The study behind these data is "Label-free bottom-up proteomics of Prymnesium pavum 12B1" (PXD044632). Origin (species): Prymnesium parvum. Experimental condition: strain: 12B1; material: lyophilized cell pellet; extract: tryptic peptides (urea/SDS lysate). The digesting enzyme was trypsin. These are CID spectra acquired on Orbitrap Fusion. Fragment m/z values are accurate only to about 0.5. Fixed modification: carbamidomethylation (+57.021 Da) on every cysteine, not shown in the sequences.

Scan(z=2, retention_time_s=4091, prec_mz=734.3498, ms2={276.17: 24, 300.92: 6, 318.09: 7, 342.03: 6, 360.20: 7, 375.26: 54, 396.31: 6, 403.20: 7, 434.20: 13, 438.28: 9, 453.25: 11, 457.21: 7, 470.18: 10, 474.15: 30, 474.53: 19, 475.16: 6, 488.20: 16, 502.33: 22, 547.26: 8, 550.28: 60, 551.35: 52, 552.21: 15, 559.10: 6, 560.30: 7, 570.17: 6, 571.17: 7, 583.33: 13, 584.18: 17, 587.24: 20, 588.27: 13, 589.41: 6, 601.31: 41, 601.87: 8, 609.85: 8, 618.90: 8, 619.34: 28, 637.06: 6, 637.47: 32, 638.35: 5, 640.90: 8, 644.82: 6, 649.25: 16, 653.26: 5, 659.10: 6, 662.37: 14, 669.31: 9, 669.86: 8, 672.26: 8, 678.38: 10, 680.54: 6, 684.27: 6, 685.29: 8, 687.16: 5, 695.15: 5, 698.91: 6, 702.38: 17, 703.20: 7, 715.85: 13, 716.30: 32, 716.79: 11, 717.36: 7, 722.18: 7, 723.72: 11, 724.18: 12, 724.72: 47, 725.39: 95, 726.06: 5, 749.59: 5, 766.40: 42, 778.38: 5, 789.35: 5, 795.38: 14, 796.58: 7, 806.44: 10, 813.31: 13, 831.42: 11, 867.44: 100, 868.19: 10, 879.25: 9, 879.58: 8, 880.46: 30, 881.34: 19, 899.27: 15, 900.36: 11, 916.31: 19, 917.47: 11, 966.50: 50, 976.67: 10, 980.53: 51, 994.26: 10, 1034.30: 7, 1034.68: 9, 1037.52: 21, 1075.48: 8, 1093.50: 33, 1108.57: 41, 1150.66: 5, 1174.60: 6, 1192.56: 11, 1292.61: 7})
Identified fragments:
precursor-H2O 2+	725.39
y9	966.50
b5	502.33
y10	1037.52
y12 2+	649.25
b6	662.37
y4	434.20
y8	806.44
y6	678.38
b10	1034.68
y5	547.26
b3	318.09
a4	403.20
y8-NH3	789.35
y11	1150.66
Proposed peptide: VAM[Oxidation]LACAGMITADK - confident, 99%
Monoisotopic mass: 1466.6931 Da
Intensity explained: 18%
Bond coverage: 8 of 13
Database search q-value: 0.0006
Protein: Uncharacterized protein (AB1Y20_012576, A0AB34IJ68)
Position in protein: 74-87
Organism: Prymnesium parvum
Residues whose order the peaks leave open: V1-A2, A7-G8, T11-K14